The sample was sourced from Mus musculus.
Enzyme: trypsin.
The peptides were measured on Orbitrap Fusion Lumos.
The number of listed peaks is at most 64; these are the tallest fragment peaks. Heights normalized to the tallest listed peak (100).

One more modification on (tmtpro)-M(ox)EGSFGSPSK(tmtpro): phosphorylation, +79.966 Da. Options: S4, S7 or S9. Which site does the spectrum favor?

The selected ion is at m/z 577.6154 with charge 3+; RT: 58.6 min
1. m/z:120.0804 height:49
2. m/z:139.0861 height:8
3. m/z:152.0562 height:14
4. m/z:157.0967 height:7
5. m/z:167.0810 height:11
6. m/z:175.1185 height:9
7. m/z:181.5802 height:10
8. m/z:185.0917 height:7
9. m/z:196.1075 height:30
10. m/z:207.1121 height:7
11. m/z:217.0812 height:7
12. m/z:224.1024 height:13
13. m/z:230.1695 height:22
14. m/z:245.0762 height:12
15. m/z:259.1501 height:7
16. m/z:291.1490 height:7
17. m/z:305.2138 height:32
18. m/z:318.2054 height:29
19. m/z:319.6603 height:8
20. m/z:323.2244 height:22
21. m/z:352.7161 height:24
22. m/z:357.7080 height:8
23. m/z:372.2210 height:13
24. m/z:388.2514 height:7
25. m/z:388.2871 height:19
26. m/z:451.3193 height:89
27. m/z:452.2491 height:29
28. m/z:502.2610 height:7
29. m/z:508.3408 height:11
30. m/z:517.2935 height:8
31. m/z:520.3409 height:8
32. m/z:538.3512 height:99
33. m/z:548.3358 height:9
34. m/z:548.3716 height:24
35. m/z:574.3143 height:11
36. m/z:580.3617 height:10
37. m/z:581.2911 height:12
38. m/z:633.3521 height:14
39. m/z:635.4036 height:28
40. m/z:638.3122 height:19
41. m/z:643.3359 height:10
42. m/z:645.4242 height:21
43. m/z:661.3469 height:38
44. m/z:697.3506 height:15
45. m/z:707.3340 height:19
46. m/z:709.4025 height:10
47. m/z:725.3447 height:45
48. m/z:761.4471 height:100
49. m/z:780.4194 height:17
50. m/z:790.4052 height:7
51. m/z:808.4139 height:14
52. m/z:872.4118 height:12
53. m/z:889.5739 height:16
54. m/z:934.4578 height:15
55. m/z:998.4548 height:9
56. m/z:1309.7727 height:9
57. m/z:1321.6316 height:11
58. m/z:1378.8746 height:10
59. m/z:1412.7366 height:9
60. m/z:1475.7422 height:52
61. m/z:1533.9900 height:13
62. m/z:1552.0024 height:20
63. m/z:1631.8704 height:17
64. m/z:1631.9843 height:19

Judged by y3++ at 318.2054, y2 at 538.3512 and y3 at 635.4036, the fit is to S7 and not to S9. Modification at S7 explains b4 at 725.3447 and b5 at 872.4118; modification at S4 does not. S7 is the modified position, so the peptide reads (tmtpro)-M(ox)EGSFGS(ph)PSK(tmtpro).

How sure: confident
Labelled peaks:
Imm-F: 120.08
int. PS-CO: 157.10
int. PS-H2O: 167.08
int. PS: 185.09
cleaved tag: 305.21
y3++: 318.21
y4-H3PO4++: 352.72
y1: 451.32
b1: 452.25
b2-CH4SO: 517.29
y2-H2O: 520.34
y2: 538.35
b3-CH4SO: 574.31
b2: 581.29
y3: 635.40
b3: 638.31
b4-CH4SO: 661.35
a4: 697.35
b4-H2O: 707.33
b4: 725.34
y5-H3PO4: 761.45
b5-CH4SO: 808.41
b5: 872.41
b7-H3PO4: 998.45